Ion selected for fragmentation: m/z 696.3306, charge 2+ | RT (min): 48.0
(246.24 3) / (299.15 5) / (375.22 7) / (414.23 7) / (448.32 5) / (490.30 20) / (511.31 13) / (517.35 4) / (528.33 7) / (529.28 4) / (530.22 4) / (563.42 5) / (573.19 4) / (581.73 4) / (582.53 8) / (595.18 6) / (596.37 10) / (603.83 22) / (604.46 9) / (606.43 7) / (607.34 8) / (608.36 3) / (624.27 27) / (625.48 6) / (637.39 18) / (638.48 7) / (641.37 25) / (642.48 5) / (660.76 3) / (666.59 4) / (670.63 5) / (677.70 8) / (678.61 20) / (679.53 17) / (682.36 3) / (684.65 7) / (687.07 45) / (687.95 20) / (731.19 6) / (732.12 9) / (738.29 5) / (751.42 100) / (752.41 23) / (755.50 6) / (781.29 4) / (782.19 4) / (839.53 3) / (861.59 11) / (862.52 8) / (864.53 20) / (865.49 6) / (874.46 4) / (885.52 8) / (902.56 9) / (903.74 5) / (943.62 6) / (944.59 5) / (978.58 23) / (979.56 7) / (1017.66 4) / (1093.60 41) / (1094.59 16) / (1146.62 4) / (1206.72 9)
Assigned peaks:
246.24: y_2 +AR
375.22: y_3 +E
490.30: y_4 +D
637.39: y_5 +F
751.42: y_6 +N
864.53: y_7 +I
978.58: y_8 +N
1093.60: y_9 +D
1206.72: y_10 +I
603.83: y_10²⁺
299.15: b_3 +ANI
414.23: b_4 +D
528.33: b_5 +N
641.37: b_6 +I
755.50: b_7 +N
902.56: b_8 +F
1017.66: b_9 +D
1146.62: b_10 +E
511.31: b_5-NH3
885.52: b_8-NH3
687.07: p-H2O²⁺
638.48: y_5 isotope
642.48: b_6 isotope
752.41: y_6 isotope
865.49: y_7 isotope
903.74: b_8 isotope
979.56: y_8 isotope
1094.59: y_9 isotope
Best candidate: ANIDNINFDEAR (very high, 99%)
PTMs: none | Theoretical neutral mass: 1390.6477 Da | Explained intensity: 64% | Cleavages seen: 9 of 11 | Order not shown by the fragments: A1-N2, A11-R12

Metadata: The sample material stems from Clostridioides difficile 630. Sample details: strain: 630Δerm; material: cells; extract: cytosolic protein fraction; medium: brain heart infusion (BHI) complex medium; time: late exponential phase; internal standard: 15N-labelled cells grown on 15N-CDCM. The sample was digested using trypsin. Instrument and fragmentation method: LTQ Orbitrap Velos, CID. Low-resolution MS/MS; allow 0.5 m/z on fragment masses.